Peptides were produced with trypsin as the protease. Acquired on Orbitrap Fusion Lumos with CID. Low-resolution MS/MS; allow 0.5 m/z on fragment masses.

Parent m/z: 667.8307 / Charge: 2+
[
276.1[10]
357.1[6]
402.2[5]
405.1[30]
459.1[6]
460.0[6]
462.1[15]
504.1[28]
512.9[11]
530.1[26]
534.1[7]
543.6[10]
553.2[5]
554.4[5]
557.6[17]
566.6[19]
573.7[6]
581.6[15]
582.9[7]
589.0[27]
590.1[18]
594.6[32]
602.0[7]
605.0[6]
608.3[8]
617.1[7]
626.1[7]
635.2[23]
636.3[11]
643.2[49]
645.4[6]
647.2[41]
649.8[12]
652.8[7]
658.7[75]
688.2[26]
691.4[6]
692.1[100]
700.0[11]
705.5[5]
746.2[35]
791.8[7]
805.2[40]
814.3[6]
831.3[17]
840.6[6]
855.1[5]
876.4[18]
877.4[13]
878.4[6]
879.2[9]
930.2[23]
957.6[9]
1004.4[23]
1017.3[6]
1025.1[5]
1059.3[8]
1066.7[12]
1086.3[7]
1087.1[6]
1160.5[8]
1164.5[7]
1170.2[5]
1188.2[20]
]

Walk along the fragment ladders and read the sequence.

Precursor record: m/z 667.8307 | charge 2+ | neutral mass 1333.647 Da.

y series, read from the C-terminus, starting from water plus a proton (19.018):
y2 276.1: +257.1 = maybe A + W, or E + K/Q, or R + T; order not shown
y3 405.1: +129.0 = E
y4 504.1: +99.0 = V
y5 635.2: +131.1 = M
y6 692.1: +56.9 = G
y7 805.2: +113.1 = L/I
y8 876.4: +71.2 = A
y9 1004.4: +128.0 = K/Q
Between the last y ion and the whole peptide (MH+): 330.3 = a gap, left open

b ions: N-terminus first, starting mass one proton (1.007):
b ion 459.1: +458.1 = a gap, left open
b ion 530.1: +71.0 = A
b ion 643.2: +113.1 = L/I
b ion 831.3: +188.1 = maybe G + M, or S + T; order not shown
b ion 930.2: +98.9 = V
b ion 1059.3: +129.1 = E
b ion 1160.5: +101.2 = T
MH+ less water exceeds the last b ion by 156.1, corresponding to R

Sequence with mass gaps: [gap 330.3](K/Q)ALGMVETR. Each L may be isoleucine.

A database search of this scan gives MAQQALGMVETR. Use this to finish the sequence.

MAQ accounts for the 330.3 gap (calc. 330.136).
Its calculated mass is 1333.648 Da, and the precursor gives 1333.647.

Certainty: confident
Identified fragments: 276.1 -> y2; 405.1 -> y3; 459.1 -> b4; 504.1 -> y4; 512.9 -> b5-NH3; 530.1 -> b5; 557.6 -> y10-H2O++; 566.6 -> y10++; 617.1 -> y5-H2O; 626.1 -> b6-NH3; 635.2 -> y5; 636.3 -> y5 isotope; 643.2 -> b6; 658.7 -> p-H2O++; 692.1 -> y6; 805.2 -> y7; 814.3 -> b8-NH3; 831.3 -> b8; 876.4 -> y8; 877.4 -> y8 isotope; 930.2 -> b9; 1004.4 -> y9; 1059.3 -> b10; 1160.5 -> b11